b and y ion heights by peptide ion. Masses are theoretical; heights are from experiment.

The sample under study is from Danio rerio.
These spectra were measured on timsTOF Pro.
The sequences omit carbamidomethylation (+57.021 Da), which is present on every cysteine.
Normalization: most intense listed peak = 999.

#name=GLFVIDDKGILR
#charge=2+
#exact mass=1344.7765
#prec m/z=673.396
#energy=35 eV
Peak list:
[288.203, 115] [y2] | [318.181, 999] [b3] | [401.287, 33] [y3] | [417.250, 401] [b4] | [458.309, 169] [y4] | [530.334, 71] [b5] |
[586.404, 179] [y5] | [701.430, 150] [y6] | [760.388, 74] [b7] | [816.457, 91] [y7] | [929.541, 110] [y8] | [945.504, 36] [b9] |
[1028.610, 90] [y9] | [1058.588, 17] [b10] | [1175.678, 69] [y10]

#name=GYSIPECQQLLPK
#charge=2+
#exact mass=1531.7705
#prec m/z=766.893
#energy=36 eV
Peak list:
[221.092, 235] [b2] | [244.166, 652] [y2] | [308.124, 834] [b3] | [357.250, 460] [y3] | [421.208, 999] [b4] | [470.334, 261] [y4] |
[518.261, 330] [b5] | [598.392, 365] [y5] | [726.451, 313] [y6] | [886.482, 191] [y7] | [935.393, 304] [b8] | [1015.524, 599] [y8] |
[1112.577, 999] [y9] | [1289.620, 78] [b11]

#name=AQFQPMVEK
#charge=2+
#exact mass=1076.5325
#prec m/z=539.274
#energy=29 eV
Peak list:
[200.103, 80] [b2] | [276.155, 321] [y2] | [347.171, 365] [b3] | [375.224, 999] [y3] | [475.230, 401] [b4] | [506.264, 66] [y4] |
[572.283, 190] [b5] | [603.317, 503] [y5] | [731.376, 168] [y6] | [878.444, 248] [y7] | [931.434, 131] [b8] | [1006.503, 321] [y8]

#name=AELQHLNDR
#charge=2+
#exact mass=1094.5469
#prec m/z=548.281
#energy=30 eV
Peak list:
[201.087, 10] [b2] | [290.146, 43] [y2] | [314.171, 24] [b3] | [404.189, 197] [y3] | [442.230, 27] [b4] | [517.273, 551] [y4] |
[579.289, 115] [b5] | [654.332, 999] [y5] | [692.373, 50] [b6] | [782.390, 214] [y6] | [806.416, 20] [b7] | [895.474, 76] [y7] |
[921.442, 41] [b8] | [1024.517, 57] [y8]

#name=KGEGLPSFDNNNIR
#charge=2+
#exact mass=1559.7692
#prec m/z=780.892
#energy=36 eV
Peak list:
[372.188, 367] [b4] | [485.272, 693] [b5] | [516.289, 204] [y4] | [630.332, 938] [y5] | [669.357, 999] [b7] | [745.359, 836] [y6] |
[892.427, 184] [y7] | [1076.512, 184] [y9] | [1432.682, 489] [y13]

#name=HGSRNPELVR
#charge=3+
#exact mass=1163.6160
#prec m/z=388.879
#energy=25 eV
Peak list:
[219.614, 351] [b4++] | [274.187, 358] [y2] | [276.635, 234] [b5++] | [307.187, 145] [y5++] | [387.271, 303] [y3] | [389.683, 344] [b7++] |
[442.259, 489] [y7++] | [485.775, 338] [y8++] | [514.286, 999] [y9++] | [516.314, 276] [y4] | [552.264, 152] [b5] | [613.367, 282] [y5] |
[727.410, 324] [y6] | [778.359, 138] [b7] | [891.443, 152] [b8]

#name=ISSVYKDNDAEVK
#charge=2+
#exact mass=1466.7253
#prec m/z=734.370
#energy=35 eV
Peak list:
[246.181, 392] [y2] | [288.155, 504] [b3] | [375.224, 345] [y3] | [387.224, 458] [b4] | [446.261, 588] [y4] | [550.287, 290] [b5] |
[561.288, 205] [y5] | [675.331, 523] [y6] | [678.382, 84] [b6] | [790.358, 999] [y7] | [793.409, 168] [b7] | [918.453, 271] [y8] |
[1022.479, 243] [b9] | [1081.516, 364] [y9] | [1093.516, 327] [b10] | [1222.559, 93] [b11] | [1267.616, 131] [y11] | [1321.627, 112] [b12]